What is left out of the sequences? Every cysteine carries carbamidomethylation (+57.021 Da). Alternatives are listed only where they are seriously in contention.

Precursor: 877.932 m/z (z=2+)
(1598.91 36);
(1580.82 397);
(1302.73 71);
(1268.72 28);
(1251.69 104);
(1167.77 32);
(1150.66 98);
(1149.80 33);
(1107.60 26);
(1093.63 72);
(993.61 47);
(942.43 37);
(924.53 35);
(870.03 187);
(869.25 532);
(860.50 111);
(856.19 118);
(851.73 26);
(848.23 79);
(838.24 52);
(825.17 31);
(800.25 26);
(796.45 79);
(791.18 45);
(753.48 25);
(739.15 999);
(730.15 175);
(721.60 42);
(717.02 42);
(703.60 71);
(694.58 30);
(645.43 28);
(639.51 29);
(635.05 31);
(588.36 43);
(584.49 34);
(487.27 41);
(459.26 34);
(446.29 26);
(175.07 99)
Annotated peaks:
y1 +R: 175.07
y4 +GVD: 446.29
y11: 1167.77
y12 +T: 1268.72
y12^2: 635.05
y13^2 +H: 703.60
y14^2 +A: 739.15
b4: 487.27
b5 +T: 588.36
b6 +G: 645.43
b9 +PTV: 942.43
b15: 1580.82
b15^2: 791.18
y10-NH3: 1093.63
y11-H2O: 1149.80
y11-NH3: 1150.66
y12-NH3: 1251.69
y13-H2O^2: 694.58
y14-H2O^2: 730.15
b9-H2O: 924.53
a4: 459.26
precursor-H2O^2: 869.25
Top candidate: YDAHTGPTVPNRGVDR
Match confidence: firm
Backbone bonds with an ion: 8 of 15 | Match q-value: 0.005

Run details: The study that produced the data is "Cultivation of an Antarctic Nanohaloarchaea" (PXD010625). Experimental condition: run type: fraction series; organism: Candidatus Nanohaloarchaeum antarcticus with Halorubrum lacusprofundi (enrichment co-culture); material: cells (whole cell protein extract); extract: SDS-PAGE gel slice, in-gel trypsin digest; fraction: gel slice below 52 kDa. Digestion: trypsin. The measurements were made on Orbitrap Fusion Lumos. Fragment m/z values are accurate only to about 0.5.